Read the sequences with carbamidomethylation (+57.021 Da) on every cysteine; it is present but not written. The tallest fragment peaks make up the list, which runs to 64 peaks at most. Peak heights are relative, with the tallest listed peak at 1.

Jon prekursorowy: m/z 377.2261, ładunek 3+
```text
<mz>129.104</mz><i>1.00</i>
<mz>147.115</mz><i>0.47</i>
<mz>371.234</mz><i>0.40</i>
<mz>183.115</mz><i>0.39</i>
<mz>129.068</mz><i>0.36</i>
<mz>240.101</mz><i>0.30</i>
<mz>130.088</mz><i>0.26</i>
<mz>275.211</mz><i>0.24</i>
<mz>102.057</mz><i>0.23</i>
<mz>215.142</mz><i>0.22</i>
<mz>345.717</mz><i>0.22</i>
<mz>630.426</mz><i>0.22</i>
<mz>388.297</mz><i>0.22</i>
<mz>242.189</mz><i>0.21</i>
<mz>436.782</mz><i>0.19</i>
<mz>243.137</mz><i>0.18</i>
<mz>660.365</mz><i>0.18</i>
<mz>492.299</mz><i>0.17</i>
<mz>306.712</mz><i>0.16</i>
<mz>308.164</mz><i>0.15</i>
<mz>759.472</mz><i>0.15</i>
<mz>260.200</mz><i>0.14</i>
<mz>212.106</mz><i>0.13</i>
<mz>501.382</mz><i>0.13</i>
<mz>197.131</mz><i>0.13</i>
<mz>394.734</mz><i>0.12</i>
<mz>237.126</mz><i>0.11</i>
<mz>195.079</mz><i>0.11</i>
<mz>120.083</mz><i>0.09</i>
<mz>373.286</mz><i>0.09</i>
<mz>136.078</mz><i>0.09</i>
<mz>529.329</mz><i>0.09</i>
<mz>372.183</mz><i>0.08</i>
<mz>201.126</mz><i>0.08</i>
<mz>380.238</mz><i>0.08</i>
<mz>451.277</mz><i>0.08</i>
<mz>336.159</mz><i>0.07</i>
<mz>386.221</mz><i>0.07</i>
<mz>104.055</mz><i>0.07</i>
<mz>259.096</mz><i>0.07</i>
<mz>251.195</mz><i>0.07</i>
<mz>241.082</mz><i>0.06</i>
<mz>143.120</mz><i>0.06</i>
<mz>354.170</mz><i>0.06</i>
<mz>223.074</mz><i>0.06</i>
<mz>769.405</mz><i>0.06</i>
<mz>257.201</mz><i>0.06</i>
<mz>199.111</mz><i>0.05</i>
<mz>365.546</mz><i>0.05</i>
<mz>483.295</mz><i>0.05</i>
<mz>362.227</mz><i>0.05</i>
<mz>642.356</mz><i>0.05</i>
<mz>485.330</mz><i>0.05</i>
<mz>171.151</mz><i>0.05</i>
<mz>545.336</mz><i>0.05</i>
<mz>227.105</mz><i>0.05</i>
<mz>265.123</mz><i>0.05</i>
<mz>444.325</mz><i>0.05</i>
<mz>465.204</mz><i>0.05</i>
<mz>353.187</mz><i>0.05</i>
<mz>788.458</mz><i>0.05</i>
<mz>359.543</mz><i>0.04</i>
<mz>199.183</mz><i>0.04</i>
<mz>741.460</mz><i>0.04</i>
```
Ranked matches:
1. EQLEEIIKK (prob. 0.99)
Mods: none | Molecular formula: C50H88N12O17 | Calculated monoisotopic mass: 1128.6390 Da | Error: +15.4 ppm | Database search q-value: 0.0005 | Taxon: Carnobacterium divergens | Neutral mass: 1128.656 Da | Residues the ladder does not order: E1-Q2
Annotation:
* 147.115 = y1
* 275.211 = y2
* 388.297 = y3
* 501.382 = y4
* 251.195 = y4++
* 630.426 = y5
* 759.472 = y6
* 380.238 = y6++
* 436.782 = y7++
* 129.104 = y1-H2O
* 130.088 = y1-NH3
* 257.201 = y2-H2O
* 306.712 = y5-H2O++
* 741.460 = y6-H2O
* 371.234 = y6-H2O++
* 492.299 = y8-NH3++
* 240.101 = b2-H2O
* 241.082 = b2-NH3
* 353.187 = b3-H2O
* 354.170 = b3-NH3
* 102.057 = a1
* 372.183 = int(LEE)

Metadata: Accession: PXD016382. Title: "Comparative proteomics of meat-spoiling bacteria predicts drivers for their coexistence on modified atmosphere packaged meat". Recorded for this sample: material: bacterial cells; medium: meat simulation medium; time: exponential growth phase. Digestion enzyme: trypsin. Precursors were fragmented using HCD; instrument: Q Exactive HF-X.